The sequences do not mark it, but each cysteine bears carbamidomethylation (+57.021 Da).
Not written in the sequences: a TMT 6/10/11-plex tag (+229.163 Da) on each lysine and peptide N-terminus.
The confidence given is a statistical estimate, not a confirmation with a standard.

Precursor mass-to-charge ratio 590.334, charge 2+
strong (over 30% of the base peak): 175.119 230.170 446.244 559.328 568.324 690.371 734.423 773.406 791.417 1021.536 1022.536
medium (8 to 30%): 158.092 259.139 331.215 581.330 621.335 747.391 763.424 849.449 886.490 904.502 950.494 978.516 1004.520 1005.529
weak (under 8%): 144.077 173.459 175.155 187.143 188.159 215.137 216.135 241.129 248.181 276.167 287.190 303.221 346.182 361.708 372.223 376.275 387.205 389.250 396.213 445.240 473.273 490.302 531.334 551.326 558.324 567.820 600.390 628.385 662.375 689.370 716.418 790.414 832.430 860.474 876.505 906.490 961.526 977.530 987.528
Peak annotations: {"y1 +R": 175.119, "y2 +T": 276.167, "y3 +I": 389.250, "y4 +T": 490.302, "y5 +M": 621.335, "y6 +L": 734.423, "y7 +D": 849.449, "b1 +T": 331.215, "b2 +D": 446.244, "b3 +L": 559.328, "b4 +M": 690.371, "b5 +T": 791.417, "b6 +I": 904.502, "y1-17": 158.092, "y2-17": 259.139, "y3-17": 372.223, "y4-17": 473.273, "y6-18": 716.418, "y7-17": 832.430, "b5-18": 773.406, "b6-18": 886.490, "b7-18": 987.528, "a1": 303.221, "a3": 531.334, "a4": 662.375, "a5": 763.424, "a6": 876.505, "precursor-18^2": 581.330, "int. TI-28": 187.143, "int. TI": 215.137, "intact tag": 230.170}
Ranked matches:
1. TDLMTITR (near certain, 99%)
Mods: only the fixed ones | Chemical formula: C47[13C]4H91N12[15N]O16S | Cleavages seen: 7 of 7 | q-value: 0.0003 | Measured neutral mass: 1178.653 Da

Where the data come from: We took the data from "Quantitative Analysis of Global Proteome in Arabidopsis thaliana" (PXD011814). The sample was sourced from Arabidopsis thaliana. Sample conditions: material: seedling. The protease here was trypsin. MS2 spectra: HCD, acquired on Q Exactive.